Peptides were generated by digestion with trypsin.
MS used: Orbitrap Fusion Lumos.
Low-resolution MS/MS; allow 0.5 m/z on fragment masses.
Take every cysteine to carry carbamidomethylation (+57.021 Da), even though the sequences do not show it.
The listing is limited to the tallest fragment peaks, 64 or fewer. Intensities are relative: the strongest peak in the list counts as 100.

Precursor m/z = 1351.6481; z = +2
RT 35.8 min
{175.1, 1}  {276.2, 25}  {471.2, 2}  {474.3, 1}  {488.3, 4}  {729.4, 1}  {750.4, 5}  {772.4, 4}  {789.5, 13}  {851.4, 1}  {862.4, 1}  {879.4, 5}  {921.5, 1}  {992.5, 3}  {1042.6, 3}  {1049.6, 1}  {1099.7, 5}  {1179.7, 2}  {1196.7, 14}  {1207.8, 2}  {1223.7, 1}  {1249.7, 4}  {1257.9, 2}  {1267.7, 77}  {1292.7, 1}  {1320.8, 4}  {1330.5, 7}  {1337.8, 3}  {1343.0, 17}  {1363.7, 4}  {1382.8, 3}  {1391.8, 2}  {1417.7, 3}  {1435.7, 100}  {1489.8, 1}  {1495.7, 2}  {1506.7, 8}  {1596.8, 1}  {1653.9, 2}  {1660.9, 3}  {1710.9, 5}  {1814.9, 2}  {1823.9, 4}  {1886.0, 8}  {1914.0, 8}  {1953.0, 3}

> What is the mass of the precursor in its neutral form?
First m/z − 1.00728, then × 2: 2701.282 Da.

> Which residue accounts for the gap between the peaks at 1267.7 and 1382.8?
That is a gap of 115.1, so it matches aspartate (D) (residue mass 115.0).

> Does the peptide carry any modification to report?
No, none.

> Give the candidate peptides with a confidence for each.
MGREFEELGGTLDAPGPGVPGFPDTR
ID confidence: almost certain, 99%

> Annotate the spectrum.
175.1 (y1+); 276.2 (y2+); 488.3 (y4+); 789.5 (y7+); 1042.6 (y10+); 1099.7 (y11+); 1196.7 (y12+); 1267.7 (y13+); 1382.8 (y14+); 1596.8 (y16+); 1653.9 (y17+); 1710.9 (y18+); 1823.9 (y19+); 1953.0 (y20+); 1257.9 (y24++); 474.3 (b4+); 750.4 (b6+); 879.4 (b7+); 992.5 (b8+); 1049.6 (b9+); 1320.8 (b12+); 1435.7 (b13+); 1506.7 (b14+); 1660.9 (b16+); 1814.9 (b18+); 1914.0 (b19+); 471.2 (y4-NH3+); 772.4 (y7-NH3+); 1249.7 (y13-H2O+); 862.4 (b7-NH3+); 1417.7 (b13-H2O+); 851.4 (a7+); 1886.0 (a19+); 1343.0 (precursor-H2O++)

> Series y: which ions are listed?
y1, y2, y4, y7, y10, y11, y12, y13, y14, y16, y17, y18, y19, y20 and y24.

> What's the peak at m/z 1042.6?
The peak at m/z 1042.6 comes from y10+, that is, the last 10 residues (PGVPGFPDTR), charge 1+.